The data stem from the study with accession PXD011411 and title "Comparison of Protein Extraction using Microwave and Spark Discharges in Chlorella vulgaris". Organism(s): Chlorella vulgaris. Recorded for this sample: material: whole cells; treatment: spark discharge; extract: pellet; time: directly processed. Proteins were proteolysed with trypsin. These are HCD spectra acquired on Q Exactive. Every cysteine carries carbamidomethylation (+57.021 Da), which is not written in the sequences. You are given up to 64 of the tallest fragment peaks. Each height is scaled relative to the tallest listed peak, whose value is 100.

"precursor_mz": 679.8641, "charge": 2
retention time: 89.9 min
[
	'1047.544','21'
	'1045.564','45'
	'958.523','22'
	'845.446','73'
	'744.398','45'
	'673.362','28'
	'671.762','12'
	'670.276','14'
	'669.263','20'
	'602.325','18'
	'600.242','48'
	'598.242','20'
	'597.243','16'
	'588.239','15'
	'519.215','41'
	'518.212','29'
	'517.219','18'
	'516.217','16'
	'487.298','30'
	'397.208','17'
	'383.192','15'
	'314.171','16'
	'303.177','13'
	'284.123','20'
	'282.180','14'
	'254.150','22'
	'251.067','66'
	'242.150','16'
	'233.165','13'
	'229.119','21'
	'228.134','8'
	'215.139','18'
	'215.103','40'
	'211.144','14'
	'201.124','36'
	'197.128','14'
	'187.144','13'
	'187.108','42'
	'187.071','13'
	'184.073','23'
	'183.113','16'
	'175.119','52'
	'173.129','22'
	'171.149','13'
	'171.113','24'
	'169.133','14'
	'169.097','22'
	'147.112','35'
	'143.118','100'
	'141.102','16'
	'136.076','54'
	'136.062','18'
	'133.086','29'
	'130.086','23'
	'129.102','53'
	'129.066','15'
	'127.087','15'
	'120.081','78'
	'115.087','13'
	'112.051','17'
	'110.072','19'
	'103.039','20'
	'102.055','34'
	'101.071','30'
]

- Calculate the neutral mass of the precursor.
  The neutral mass is 1357.714 Da, from (m/z − 1.00728) × 2.

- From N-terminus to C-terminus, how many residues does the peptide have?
  Number of residues: 14.

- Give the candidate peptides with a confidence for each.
  VDVSLTAADLAAGR
Est. probability: 0.99

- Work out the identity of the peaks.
  175.119 (y1), 187.108 (a2), 215.103 (b2), 303.177 (y3), 314.171 (b3), 383.192 (b4-18), 487.298 (y5), 602.325 (y6), 673.362 (y7), 744.398 (y8), 845.446 (y9), 958.523 (y10), 1045.564 (y11)

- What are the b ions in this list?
  b2 and b3.

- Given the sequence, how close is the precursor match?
  Compared with the calculated m/z (679.8673), the error amounts to -4.8 ppm.

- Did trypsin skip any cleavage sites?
  Missed cleavages: none.

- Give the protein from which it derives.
  Protein kinase domain-containing protein (D9Q98_000868, A0A9D4TZ54), residues 420 to 433.